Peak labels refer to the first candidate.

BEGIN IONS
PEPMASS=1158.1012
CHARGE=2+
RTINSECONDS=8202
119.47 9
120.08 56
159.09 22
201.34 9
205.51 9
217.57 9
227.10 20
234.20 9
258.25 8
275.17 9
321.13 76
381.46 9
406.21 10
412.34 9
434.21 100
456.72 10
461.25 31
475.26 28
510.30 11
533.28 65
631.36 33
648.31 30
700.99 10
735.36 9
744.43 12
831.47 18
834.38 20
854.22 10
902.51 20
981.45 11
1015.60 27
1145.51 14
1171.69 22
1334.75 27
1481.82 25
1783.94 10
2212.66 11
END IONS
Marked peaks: {"275.17": "y2 +QK", "461.25": "y3 +W", "631.36": "y5 +GL", "744.43": "y6 +L", "831.47": "y7 +S", "902.51": "y8 +A", "1015.60": "y9 +L", "1171.69": "y11 +GV", "1334.75": "y12 +Y", "1481.82": "y13 +F", "321.13": "b2 +[+42.0106]-MF", "434.21": "b3 +L", "533.28": "b4 +V", "648.31": "b5 +D", "834.38": "b6 +W", "981.45": "b7 +F", "406.21": "a3", "475.26": "FLVD internal", "120.08": "immonium F", "159.09": "immonium W"}
Top hit: [+42.0106]-MFLVDWFYGVLASLGLWQK 0.99
Modified residues: acetylation on the N-terminus | Calculated mass: 2314.1860 Da | Mass error: +0.8 ppm | Share of listed intensity explained: 78% | Bonds covered: 14 of 18 | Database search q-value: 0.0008 | Neutral mass: 2314.188 Da | Order not fixed by the main ion series: M1-F2, G9-V10, G15-L16, Q18-K19

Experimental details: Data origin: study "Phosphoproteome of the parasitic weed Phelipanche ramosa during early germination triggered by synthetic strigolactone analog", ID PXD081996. The sample: organism: Phelipanche ramosa; material: seeds. The protease used was trypsin. MS2 spectra: HCD, acquired on Orbitrap Exploris 240.